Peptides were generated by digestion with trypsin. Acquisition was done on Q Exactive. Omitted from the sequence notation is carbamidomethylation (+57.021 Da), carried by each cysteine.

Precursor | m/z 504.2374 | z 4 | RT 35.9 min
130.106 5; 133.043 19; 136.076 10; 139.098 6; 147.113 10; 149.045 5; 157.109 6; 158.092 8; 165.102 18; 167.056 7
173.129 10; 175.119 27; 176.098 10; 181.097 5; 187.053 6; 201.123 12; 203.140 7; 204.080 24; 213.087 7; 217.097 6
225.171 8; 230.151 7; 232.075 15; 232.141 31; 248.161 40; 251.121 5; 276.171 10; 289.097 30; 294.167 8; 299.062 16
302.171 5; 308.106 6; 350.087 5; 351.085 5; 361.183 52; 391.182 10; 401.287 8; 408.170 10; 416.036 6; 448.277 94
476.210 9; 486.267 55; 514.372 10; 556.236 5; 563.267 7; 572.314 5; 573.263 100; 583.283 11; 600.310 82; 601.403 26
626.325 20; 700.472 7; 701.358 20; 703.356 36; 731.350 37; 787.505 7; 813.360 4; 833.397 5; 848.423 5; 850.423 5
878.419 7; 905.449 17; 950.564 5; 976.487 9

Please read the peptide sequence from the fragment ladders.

The precursor ion at m/z 504.2374 carries charge 4+, so its neutral mass is 2012.920 Da.

Stepping through the y ions from the C-terminus, beginning from water plus a proton (19.018):
y1 175.119: +156.101 = R
y2 232.141: +57.022 = G
y3 361.183: +129.042 = E
y4 476.210: +115.027 = D
y5 573.263: +97.053 = P
y6 701.358: +128.095 = K
y7 848.423: +147.065 = F
y8 905.449: +57.026 = G
y9 976.487: +71.038 = A
MH+ exceeds the last y ion by 1037.44, corresponding to a gap that this step does not resolve

b series read N-terminus first; origin at a proton (1.007):
b? 486.267: +485.260 = a gap that this step does not resolve
b? 600.310: +114.043 = N
b? 731.350: +131.040 = M
b? 878.419: +147.069 = F

Joining the ladders at b 878.419 and y 976.487: 160.03 = C(+57.02)

Sequence with mass gaps: [485.260]NMFCAGFKPDEGR.

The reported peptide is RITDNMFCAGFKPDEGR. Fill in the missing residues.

Gap 485.260 -> RITD (485.260)
Its calculated mass is 2012.920 Da, and the precursor gives 2012.920.

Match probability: 0.99
Annotated peaks:
175.119,y1
232.141,y2
361.183,y3
181.097,y3(2+)
476.210,y4
573.263,y5
701.358,y6
848.423,y7
905.449,y8
976.487,y9
486.267,b4
600.310,b5
731.350,b6
878.419,b7
157.109,y1-H2O
158.092,y1-NH3
556.236,y5-NH3
583.283,b5-NH3
572.314,a5
703.356,a6
850.423,a7
204.080,int(CA-CO)
213.087,int(PD)
232.075,int(CA)
276.171,int(FK)
289.097,int(CAG)
308.106,int(FC)
133.043,imm C(cam)